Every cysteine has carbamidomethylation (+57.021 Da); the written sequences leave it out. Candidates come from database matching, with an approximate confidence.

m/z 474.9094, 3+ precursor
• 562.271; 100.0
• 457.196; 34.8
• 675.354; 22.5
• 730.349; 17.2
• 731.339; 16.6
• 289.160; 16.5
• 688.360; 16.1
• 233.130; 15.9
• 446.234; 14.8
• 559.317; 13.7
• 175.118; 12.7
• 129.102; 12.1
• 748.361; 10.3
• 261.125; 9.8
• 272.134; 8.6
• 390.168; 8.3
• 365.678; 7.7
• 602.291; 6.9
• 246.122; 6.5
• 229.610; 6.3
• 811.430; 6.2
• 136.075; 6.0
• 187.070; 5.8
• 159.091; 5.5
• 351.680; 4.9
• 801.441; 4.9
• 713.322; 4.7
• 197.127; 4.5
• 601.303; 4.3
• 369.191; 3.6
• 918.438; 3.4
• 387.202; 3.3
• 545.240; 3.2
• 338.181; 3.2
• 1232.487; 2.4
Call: QKFTGGELSWNR, probability 90%
Modified residues: none | Monoisotopic mass: 1421.7052 Da | Intensity explained: 60% | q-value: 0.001 | From protein: LGFP repeat protein (MSMEG_2739, A0QVY4) | Taxon: Mycolicibacterium smegmatis | Order not shown by the fragments: Q1-T4, G5-E7, S9-W10
Fragment matches: y1 (175.12), y2 (289.16), y4 (562.27), y5 (675.35), y5(2+) (338.18), y8 (918.44), b7 (748.36), y2-NH3 (272.13), y3-NH3(2+) (229.61), y4-NH3 (545.24), b3-NH3 (387.20), b6-H2O (601.30), b6-NH3 (602.29), b7-H2O (730.35), b7-NH3 (731.34), b7-H2O(2+) (365.68), int. GE (187.07), imm. W (159.09)

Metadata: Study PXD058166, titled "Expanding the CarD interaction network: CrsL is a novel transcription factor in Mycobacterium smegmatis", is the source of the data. Biological source: Mycolicibacterium smegmatis. Recorded for this sample: material: cells; genotype: CarD-FLAG; treatment: anhydrotetracycline induction; dose: 1 ng/mL anhydrotetracycline; time: stationary phase (24 h); medium: Middlebrook 7H9 with 0.2% glycerol and 0.05% Tween 80; extract: anti-FLAG immunoprecipitation eluate. Proteins were subjected to digestion with trypsin. These are HCD spectra acquired on Orbitrap Fusion Lumos.